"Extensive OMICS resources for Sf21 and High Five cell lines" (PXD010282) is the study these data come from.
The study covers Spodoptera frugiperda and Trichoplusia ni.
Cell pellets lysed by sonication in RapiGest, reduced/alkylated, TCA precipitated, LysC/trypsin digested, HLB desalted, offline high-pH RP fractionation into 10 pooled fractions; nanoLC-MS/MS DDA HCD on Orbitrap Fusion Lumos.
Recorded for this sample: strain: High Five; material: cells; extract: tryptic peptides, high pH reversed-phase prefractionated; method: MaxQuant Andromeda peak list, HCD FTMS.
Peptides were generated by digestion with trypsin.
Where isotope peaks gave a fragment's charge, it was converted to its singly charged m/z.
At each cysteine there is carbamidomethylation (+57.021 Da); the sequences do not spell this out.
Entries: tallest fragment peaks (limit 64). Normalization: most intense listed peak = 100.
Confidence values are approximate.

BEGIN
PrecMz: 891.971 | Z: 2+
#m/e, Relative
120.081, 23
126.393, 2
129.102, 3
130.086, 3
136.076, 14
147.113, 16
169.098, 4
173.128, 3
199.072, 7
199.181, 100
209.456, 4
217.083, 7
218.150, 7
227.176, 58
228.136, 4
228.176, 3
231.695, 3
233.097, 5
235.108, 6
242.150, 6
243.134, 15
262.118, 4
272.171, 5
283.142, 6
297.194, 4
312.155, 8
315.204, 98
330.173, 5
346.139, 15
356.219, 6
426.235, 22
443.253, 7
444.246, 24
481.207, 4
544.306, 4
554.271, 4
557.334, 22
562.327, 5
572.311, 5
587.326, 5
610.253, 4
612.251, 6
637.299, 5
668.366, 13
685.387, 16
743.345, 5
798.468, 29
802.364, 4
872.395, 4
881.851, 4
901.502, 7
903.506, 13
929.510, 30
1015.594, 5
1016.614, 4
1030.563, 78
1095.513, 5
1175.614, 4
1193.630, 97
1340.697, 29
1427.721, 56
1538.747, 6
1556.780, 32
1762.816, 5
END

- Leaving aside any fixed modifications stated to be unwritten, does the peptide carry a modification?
  None to report.

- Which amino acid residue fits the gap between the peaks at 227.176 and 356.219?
  Observed 129.043, residue mass 129.043, matched to glutamate (E).

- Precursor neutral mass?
  Using (m/z − 1.00728) × 2, the mass is 1781.927 Da.

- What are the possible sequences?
  LLESFYTMLQLEPAK, high, 99%

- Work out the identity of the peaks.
  - 120.08: imm F
- 129.10: y1-H2O
- 130.09: y1-NH3
- 136.08: imm Y
- 147.11: y1
- 169.10: internal-PA
- 199.07: internal-ES-H2O
- 199.18: a2
- 217.08: internal-ES
- 218.15: y2
- 227.18: b2
- 233.10: internal-TM
- 235.11: internal-SF
- 242.15: internal-LQ
- 243.13: internal-LE
- 297.19: y3-H2O
- 315.20: y3
- 356.22: b3
- 426.24: y4-H2O
- 443.25: b4
- 444.25: y4
- 557.33: y5
- 572.31: b5-H2O
- 668.37: y6-NH3
- 685.39: y6
- 798.47: y7
- 929.51: y8
- 1030.56: y9
- 1175.61: y10-H2O
- 1193.63: y10
- 1340.70: y11
- 1427.72: y12
- 1538.75: y13-H2O
- 1556.78: y13